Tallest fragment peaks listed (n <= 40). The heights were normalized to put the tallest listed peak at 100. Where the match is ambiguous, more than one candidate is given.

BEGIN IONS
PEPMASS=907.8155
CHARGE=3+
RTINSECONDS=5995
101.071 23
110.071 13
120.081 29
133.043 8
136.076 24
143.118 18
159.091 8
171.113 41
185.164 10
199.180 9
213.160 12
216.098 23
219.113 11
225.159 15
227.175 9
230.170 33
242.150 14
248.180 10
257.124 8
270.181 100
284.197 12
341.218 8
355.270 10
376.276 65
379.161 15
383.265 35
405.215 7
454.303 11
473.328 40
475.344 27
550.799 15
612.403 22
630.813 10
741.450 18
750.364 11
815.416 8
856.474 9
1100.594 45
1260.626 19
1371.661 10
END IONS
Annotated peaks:
101.071: imm Q
110.071: imm H
120.081: imm F
133.043: imm C(cam)
136.076: imm Y
143.118: a2
171.113: b2
185.164: int. LV-CO
199.180: int. LI-CO
213.160: int. LV
216.098: int. SQ
219.113: int. AF
227.175: int. LI
230.170: cleaved tag
242.150: int. LQ
257.124: int. QQ
270.181: b3
355.270: a4
376.276: y1
379.161: int. SQY
383.265: b4
405.215: int. QYL
475.344: y2
550.799: y7 2+
612.403: y3
630.813: y8 2+
741.450: y4
750.364: y10-NH3 2+
815.416: y11 2+
856.474: y5
1100.594: y7
1260.626: y8
1371.661: y9-NH3
Leading candidate: GLVLIAFSQYLQQC[Carbamidomethyl]PFDEHVK[TMT6plex]
Estimated probability: 0.99
Next best: none in contention
Mods: carbamidomethylation on C14 and a TMT 6/10/11-plex tag on K21
Elemental formula: C123[13C]4H194N29[15N]O34S
Precursor error: +1.8 ppm
Backbone bonds with an ion: 11 of 20
Source protein: Albumin (ALB, P02769)
Residues: 45-65
Species: Bos taurus
Neutral mass: 2720.425 Da
Order not shown by the fragments: G1-L2, I5-Y10, L11-Q13, P15-F16

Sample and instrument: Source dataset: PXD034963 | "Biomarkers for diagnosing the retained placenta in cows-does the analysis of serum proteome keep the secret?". Material from Bos taurus was analysed. Experimental condition: material: serum; time: 12-24 h after calving; mixed groups: retained placenta and physiologic puerperium samples plus pooled internal standard. Digestion enzyme: trypsin. Instrument of acquisition: Q Exactive.